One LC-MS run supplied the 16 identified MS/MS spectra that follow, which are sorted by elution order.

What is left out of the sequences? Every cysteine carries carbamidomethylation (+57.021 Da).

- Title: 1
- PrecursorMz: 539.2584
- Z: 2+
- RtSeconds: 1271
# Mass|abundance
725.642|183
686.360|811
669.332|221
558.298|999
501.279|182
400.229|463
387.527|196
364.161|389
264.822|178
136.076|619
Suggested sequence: GGGGYQGTPQR [probable]
Backbone bonds with an ion: 4 of 10
Explained peaks: 136.08 immonium Y, 400.23 y3, 501.28 y4, 558.30 y5, 669.33 y6-17, 686.36 y6

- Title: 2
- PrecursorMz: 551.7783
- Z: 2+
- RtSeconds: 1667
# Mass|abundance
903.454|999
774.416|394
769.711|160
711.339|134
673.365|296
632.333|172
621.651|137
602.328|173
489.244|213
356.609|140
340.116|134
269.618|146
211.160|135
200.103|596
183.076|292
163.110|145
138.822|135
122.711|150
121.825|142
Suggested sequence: AQETAINAER [secure]
Backbone bonds with an ion: 5 of 9
Explained peaks: 183.08 b2-17, 200.10 b2, 489.24 y4, 602.33 y5, 673.37 y6, 711.34 b7-17, 774.42 y7, 903.45 y8

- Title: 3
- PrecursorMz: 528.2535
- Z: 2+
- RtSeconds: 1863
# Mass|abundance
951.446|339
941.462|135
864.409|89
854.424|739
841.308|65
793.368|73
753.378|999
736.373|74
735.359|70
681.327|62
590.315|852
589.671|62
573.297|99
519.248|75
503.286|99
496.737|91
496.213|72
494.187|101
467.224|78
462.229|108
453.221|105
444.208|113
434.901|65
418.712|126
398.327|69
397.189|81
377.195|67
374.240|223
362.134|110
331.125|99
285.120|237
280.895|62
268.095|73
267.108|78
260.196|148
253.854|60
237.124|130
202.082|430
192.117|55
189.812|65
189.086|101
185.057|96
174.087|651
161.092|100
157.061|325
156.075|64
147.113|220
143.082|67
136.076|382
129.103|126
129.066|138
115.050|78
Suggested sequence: NSTYSENLK [secure]
Backbone bonds with an ion: 8 of 8
Explained peaks: 129.10 y1-18, 136.08 immonium Y, 147.11 y1, 161.09 int ST-28, 174.09 a2, 185.06 b2-17, 189.09 int ST, 202.08 b2, 260.20 y2, 285.12 b3-18, 331.13 int SEN, 374.24 y3, 377.20 y6^2, 418.71 y7-18^2, 444.21 int SENL, 462.23 y8-18^2, 494.19 int YSEN, 503.29 y4, 519.25 precursor-18^2, 573.30 y5-17, 590.32 y5, 735.36 y6-18, 753.38 y6, 854.42 y7, 941.46 y8

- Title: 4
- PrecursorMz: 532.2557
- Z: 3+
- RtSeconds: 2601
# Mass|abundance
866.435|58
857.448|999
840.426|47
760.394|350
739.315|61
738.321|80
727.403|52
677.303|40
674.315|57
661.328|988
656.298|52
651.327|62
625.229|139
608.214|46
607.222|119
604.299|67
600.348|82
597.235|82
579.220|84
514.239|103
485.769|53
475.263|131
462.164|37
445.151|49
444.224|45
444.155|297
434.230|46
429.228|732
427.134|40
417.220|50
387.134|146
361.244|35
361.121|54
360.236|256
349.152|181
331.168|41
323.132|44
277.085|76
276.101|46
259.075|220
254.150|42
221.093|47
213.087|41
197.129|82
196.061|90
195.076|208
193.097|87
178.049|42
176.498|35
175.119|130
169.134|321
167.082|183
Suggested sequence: EM[Oxidation]QGYIPVGEDGKR [secure]
Backbone bonds with an ion: 9 of 13
Explained peaks: 169.13 int PV-28, 175.12 y1, 193.10 int GY-28, 197.13 int PV, 213.09 b2-64, 221.09 int GY, 254.15 int PVG, 259.08 b2-18, 276.10 int M[Oxidation]Q, 277.09 b2, 331.17 y6^2, 349.15 int QGY, 360.24 y3, 387.13 b3-18, 429.23 y8^2, 444.16 b4-18, 462.16 b4, 475.26 y4, 485.77 y9^2, 597.24 a5, 607.22 b5-18, 625.23 b5, 651.33 y12-17^2, 661.33 y6, 674.32 b6-64, 760.39 y7, 840.43 y8-17, 857.45 y8

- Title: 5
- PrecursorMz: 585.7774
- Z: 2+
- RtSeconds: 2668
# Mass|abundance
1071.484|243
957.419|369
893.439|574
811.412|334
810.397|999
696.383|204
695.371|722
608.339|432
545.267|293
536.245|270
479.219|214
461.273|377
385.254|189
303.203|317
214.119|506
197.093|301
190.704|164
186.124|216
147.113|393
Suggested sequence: VNM[Oxidation]DSFSAGVK [secure]
Backbone bonds with an ion: 8 of 10
Explained peaks: 147.11 y1, 186.12 a2, 197.09 b2-17, 214.12 b2, 303.20 y3, 461.27 y5, 479.22 y9^2, 536.25 y10^2, 608.34 y6, 695.37 y7, 810.40 y8, 893.44 y9-64, 1071.48 y10

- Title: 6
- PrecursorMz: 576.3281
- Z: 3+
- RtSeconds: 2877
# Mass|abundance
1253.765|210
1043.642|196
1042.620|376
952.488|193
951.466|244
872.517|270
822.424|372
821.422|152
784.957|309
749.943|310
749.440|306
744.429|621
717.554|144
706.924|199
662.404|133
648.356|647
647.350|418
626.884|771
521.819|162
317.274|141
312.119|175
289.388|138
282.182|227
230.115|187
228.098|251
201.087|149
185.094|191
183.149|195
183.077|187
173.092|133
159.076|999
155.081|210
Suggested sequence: SAASSAPIAVKPVSSNIK [probable]
Backbone bonds with an ion: 7 of 17
Explained peaks: 159.08 b2, 230.12 b3, 282.18 int API, 521.82 y10^2, 626.88 y12^2, 662.40 y13^2, 744.43 y7, 749.44 y15^2, 749.94 y15^2+i, 784.96 y16^2, 872.52 y8, 1042.62 y10

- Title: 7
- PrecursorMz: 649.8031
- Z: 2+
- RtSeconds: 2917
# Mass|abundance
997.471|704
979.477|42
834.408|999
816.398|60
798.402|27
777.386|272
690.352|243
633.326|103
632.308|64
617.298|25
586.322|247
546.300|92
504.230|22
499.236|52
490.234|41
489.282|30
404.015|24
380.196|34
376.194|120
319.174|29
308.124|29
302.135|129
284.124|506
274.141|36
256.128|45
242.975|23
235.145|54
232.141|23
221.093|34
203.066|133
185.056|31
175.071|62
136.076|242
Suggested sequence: DSVYGSGSGLGSGR [secure]
Backbone bonds with an ion: 11 of 13
Explained peaks: 136.08 immonium Y, 175.07 a2, 185.06 b2-18, 203.07 b2, 221.09 int YG, 232.14 y2, 274.14 a3, 284.12 b3-18, 302.14 b3, 308.12 int YGS, 319.17 y3, 376.19 y4, 489.28 y5, 490.23 y11-18^2, 499.24 y11^2, 546.30 y6, 633.33 y7, 690.35 y8, 777.39 y9, 816.40 y10-18, 834.41 y10, 997.47 y11

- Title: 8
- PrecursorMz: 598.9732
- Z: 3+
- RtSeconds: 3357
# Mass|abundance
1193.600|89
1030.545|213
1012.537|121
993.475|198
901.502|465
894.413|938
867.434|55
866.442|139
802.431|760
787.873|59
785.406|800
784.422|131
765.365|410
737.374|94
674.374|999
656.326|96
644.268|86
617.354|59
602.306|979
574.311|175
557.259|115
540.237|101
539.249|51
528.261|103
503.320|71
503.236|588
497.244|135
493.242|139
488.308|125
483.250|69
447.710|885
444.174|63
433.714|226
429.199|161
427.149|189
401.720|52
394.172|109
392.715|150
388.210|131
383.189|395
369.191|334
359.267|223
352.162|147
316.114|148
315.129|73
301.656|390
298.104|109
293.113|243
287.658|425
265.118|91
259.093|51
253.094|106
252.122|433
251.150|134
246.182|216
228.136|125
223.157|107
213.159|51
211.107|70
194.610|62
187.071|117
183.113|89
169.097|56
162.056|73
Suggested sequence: HIHDVYEVQGEELVK [secure]
Backbone bonds with an ion: 12 of 14
Explained peaks: 187.07 int GE, 194.61 b3^2, 213.16 int LV, 223.16 a2, 228.14 int VQ, 246.18 y2, 251.15 b2, 252.12 b4^2, 253.09 int HD, 259.09 int EE, 265.12 int YE-28, 293.11 int YE, 298.10 int GEE-18, 301.66 b5^2, 315.13 int QGE, 316.11 int GEE, 352.16 int HDV, 359.27 y3, 383.19 b6^2, 388.21 b3, 392.72 y7-18^2, 401.72 y7^2, 429.20 int GEEL, 444.17 int QGEE, 447.71 b7^2, 488.31 y4, 497.24 b8^2, 503.24 b4, 574.31 a5, 602.31 b5, 617.35 y5, 674.37 y6, 737.37 a6, 765.37 b6, 784.42 y7-18, 785.41 y7-17, 802.43 y7, 894.41 b7, 901.50 y8, 993.48 b8, 1012.54 y9-18, 1030.55 y9, 1193.60 y10

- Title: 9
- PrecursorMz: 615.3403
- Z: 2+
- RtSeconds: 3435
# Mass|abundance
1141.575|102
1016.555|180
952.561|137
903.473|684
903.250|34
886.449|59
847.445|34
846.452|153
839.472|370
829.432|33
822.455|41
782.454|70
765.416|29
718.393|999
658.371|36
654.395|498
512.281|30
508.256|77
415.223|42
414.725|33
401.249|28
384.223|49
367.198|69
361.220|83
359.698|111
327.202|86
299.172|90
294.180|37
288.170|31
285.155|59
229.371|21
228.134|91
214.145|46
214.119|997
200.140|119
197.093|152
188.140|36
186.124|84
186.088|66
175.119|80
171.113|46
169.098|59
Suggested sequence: VNIGQPIM[Oxidation]SVR [secure]
Backbone bonds with an ion: 7 of 10
Explained peaks: 171.11 int IG, 175.12 y1, 186.09 int GQ, 186.12 a2, 197.09 b2-17, 200.14 int NI-28, 214.12 b2, 228.13 int NI, 285.16 int NIG, 299.17 int IGQ, 327.20 b3, 359.70 y6^2, 361.22 y3, 367.20 b4-17, 384.22 b4, 414.73 y7-18^2, 508.26 y4, 512.28 b5, 654.40 y6-64, 718.39 y6, 782.45 y7-64, 829.43 y7-17, 839.47 y8-64, 846.45 y7, 886.45 y8-17, 903.47 y8, 952.56 y9-64, 1016.56 y9

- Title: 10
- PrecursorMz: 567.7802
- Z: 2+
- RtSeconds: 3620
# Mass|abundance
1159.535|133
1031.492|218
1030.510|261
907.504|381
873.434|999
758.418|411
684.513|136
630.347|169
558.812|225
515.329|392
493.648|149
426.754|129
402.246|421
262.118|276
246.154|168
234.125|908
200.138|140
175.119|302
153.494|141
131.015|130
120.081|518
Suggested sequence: NFDQDIGVAR [secure]
Backbone bonds with an ion: 7 of 9
Explained peaks: 120.08 immonium F, 175.12 y1, 234.13 a2, 246.15 y2, 262.12 b2, 402.25 y4, 515.33 y5, 630.35 y6, 758.42 y7, 873.43 y8

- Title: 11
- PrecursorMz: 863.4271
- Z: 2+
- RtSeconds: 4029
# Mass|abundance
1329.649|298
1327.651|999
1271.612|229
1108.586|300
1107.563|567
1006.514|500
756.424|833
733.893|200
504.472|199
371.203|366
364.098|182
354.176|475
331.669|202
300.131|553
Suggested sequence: GANGVGYTSYPDNAIVK [probable]
Backbone bonds with an ion: 5 of 16
Explained peaks: 300.13 b4, 756.42 y7, 1006.51 y9, 1107.56 y10, 1327.65 y12

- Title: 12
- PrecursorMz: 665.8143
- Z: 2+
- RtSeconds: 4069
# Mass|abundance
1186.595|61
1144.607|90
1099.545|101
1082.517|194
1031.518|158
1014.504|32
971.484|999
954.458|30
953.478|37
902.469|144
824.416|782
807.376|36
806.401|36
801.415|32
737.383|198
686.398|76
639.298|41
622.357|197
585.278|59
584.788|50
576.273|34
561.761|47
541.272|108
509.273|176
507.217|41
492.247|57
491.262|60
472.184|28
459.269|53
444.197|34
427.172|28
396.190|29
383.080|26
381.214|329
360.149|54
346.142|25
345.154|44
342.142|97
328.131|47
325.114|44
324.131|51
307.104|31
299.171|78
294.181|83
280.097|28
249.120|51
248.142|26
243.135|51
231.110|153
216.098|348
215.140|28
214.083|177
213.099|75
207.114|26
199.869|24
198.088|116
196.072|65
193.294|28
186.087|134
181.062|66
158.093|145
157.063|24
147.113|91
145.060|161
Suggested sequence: GSSQFSDIQSFK [probable]
Backbone bonds with an ion: 10 of 11
Explained peaks: 145.06 b2, 147.11 y1, 198.09 int SQ-18, 214.08 b3-18, 216.10 int SQ, 294.18 y2, 342.14 b4-18, 360.15 b4, 381.21 y3, 491.26 y4-18, 492.25 y4-17, 507.22 b5, 509.27 y4, 541.27 y9-18^2, 584.79 y10-18^2, 585.28 y10-17^2, 622.36 y5, 737.38 y6, 806.40 y7-18, 824.42 y7, 953.48 y8-18, 954.46 y8-17, 971.48 y8, 1082.52 y9-17, 1099.55 y9

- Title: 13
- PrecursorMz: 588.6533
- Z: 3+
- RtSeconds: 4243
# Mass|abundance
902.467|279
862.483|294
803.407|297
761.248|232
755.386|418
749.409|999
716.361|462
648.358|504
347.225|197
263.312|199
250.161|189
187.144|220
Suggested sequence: VSPKDEVFITTAETVK [probable]
Backbone bonds with an ion: 5 of 15
Explained peaks: 347.23 y3, 648.36 y6, 716.36 int PKDEVF, 749.41 y7, 755.39 b7, 862.48 y8, 902.47 b8

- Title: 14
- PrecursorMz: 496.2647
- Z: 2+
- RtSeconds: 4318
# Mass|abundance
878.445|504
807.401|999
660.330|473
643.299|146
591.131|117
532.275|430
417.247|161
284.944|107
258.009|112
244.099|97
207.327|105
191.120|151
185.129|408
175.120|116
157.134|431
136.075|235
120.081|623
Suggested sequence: LAFQDLER [secure]
Backbone bonds with an ion: 6 of 7
Explained peaks: 120.08 immonium F, 157.13 a2, 175.12 y1, 185.13 b2, 417.25 y3, 532.28 y4, 643.30 y5-17, 660.33 y5, 807.40 y6, 878.45 y7

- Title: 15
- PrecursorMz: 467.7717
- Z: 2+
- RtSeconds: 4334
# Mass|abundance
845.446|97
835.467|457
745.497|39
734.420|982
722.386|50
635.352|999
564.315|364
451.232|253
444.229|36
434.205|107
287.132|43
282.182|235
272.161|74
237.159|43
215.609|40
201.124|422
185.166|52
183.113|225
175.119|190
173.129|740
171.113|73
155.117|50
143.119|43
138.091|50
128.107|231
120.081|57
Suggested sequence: VTVAIFER [secure]
Backbone bonds with an ion: 6 of 7
Explained peaks: 120.08 immonium F, 143.12 int VA-28, 171.11 int VA, 173.13 a2, 175.12 y1, 183.11 b2-18, 201.12 b2, 272.16 int TVA, 282.18 b3-18, 434.21 y3-17, 451.23 y3, 564.32 y4, 635.35 y5, 734.42 y6, 835.47 y7

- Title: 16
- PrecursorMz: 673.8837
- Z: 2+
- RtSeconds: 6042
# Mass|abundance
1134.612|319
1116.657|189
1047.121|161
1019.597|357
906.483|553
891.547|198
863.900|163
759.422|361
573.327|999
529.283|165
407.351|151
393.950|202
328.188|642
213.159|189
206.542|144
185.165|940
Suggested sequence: VIDLFSVPETVK [probable]
Backbone bonds with an ion: 5 of 11
Explained peaks: 185.17 a2, 213.16 b2, 328.19 b3, 573.33 y5, 759.42 y7, 906.48 y8, 1019.60 y9, 1134.61 y10

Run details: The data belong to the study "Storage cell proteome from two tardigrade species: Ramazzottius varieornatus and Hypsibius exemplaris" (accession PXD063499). The study covers Ramazzottius varieornatus and Hypsibius exemplaris. Conditions of this sample: material: storage cells; treatment: starved 48 h. Proteins were subjected to digestion with trypsin. The measurements used Orbitrap Exploris 480 as the mass spectrometer and HCD for fragmentation.